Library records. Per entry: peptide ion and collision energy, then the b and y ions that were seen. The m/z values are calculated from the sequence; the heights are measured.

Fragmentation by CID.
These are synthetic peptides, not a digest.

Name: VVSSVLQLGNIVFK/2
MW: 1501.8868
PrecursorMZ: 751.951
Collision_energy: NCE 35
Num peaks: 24
286.176 2 b3
294.181 23 y2
373.208 4 b4
393.250 28 y3
472.277 13 b5
506.334 11 y4
585.361 12 b6
620.377 26 y5
652.882 16 y12++
677.398 100 y6
702.417 1 y13++
713.419 16 b7
790.482 46 y7
826.503 35 b8
883.525 12 b9
918.541 42 y8
997.568 7 b10
1031.625 69 y9
1110.652 31 b11
1130.693 4 y10
1209.720 31 b12
1217.725 5 y11
1304.757 11 y12
1356.789 10 b13

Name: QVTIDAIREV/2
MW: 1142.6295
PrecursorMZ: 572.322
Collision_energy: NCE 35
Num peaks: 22
228.134 13 b2
247.129 4 y2
294.179 1 y5++
329.182 4 b3
403.230 66 y3
408.235 7 y7++
442.266 21 b4
449.261 9 b8++
458.759 12 y8++
508.293 2 y9++
513.783 41 b9++
516.314 38 y4
557.293 8 b5
587.351 30 y5
628.330 5 b6
702.378 100 y6
741.414 5 b7
815.462 15 y7
897.515 6 b8
916.510 48 y8
1015.578 2 y9
1026.558 3 b9

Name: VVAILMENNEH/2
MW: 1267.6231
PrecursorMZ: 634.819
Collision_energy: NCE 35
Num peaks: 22
199.144 10 b2
270.181 21 b3
285.119 3 y2
383.265 34 b4
387.148 1 y6++
399.162 8 y3
443.690 5 y7++
496.349 38 b5
500.232 6 y8++
513.205 23 y4
535.750 23 y9++
585.285 6 y10++
627.390 14 b6
642.248 19 y5
756.432 20 b7
773.288 100 y6
870.475 9 b8
886.372 89 y7
984.518 3 b9
999.456 21 y8
1070.494 33 y9
1113.561 15 b10

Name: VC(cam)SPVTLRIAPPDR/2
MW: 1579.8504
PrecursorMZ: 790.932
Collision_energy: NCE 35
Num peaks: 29
260.106 4 b2
290.146 4 y2
347.138 4 b3
387.199 3 y3
412.741 2 y7++
444.191 1 b4
457.250 3 b8++
469.283 3 y8++
484.251 36 y4
519.806 6 y9++
543.260 3 b5
549.310 1 b10++
555.289 22 y5
569.341 9 y10++
617.867 8 y11++
644.307 3 b6
646.363 3 b12++
661.383 36 y12++
668.373 24 y6
741.398 6 y13++
757.391 5 b7
913.492 13 b8
1026.576 8 b9
1038.605 1 y9
1097.614 62 b10
1194.666 2 b11
1291.719 1 b12
1321.759 7 y12
1406.746 100 b13

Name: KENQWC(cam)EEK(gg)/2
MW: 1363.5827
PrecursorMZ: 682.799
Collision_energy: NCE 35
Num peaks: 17
258.145 15 b2
261.156 62 y1
372.188 46 b3
390.198 20 y2
500.246 16 b4
519.241 14 y3
552.724 2 b8++
554.230 3 y7++
618.751 8 y8++
686.326 1 b5
846.356 46 b6
865.351 56 y5
975.399 53 b7
993.409 5 y6
1104.442 100 b8
1107.452 13 y7
1236.495 13 y8

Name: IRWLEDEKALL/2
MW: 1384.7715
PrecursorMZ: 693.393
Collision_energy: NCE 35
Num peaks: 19
245.186 2 y2
270.192 5 b2
316.223 2 y3
444.318 6 y4
456.272 3 b3
535.785 19 b8++
558.800 2 y9++
569.356 18 b4
571.304 77 b9++
573.361 19 y5
627.846 100 b10++
636.851 12 y10++
698.398 19 b5
813.425 58 b6
817.430 2 y7
942.468 32 b7
1070.563 19 b8
1116.594 3 y9
1141.600 6 b9

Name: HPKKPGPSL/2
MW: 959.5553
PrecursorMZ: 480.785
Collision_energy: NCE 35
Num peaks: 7
235.119 22 b2
412.255 100 y8++
415.238 4 b8++
470.261 9 y5
598.356 6 y6
726.451 22 y7
823.504 28 y8

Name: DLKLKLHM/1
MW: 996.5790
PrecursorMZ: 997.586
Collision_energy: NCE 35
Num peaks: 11
287.117 1 y2
357.213 3 b3
400.201 2 y3
470.297 28 b4
528.296 14 y4
598.392 16 b5
641.380 17 y5
711.476 60 b6
769.475 11 y6
848.535 100 b7
882.559 36 y7

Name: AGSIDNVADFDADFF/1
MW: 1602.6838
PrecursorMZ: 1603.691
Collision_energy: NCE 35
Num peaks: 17
614.246 1 y5
657.320 15 b7
728.357 20 b8
761.314 2 y6
843.384 38 b9
876.341 5 y7
947.378 17 y8
990.453 34 b10
1046.447 5 y9
1105.480 48 b11
1160.490 14 y10
1176.517 28 b12
1275.516 3 y11
1291.544 79 b13
1388.600 4 y12
1438.612 100 b14
1475.633 7 y13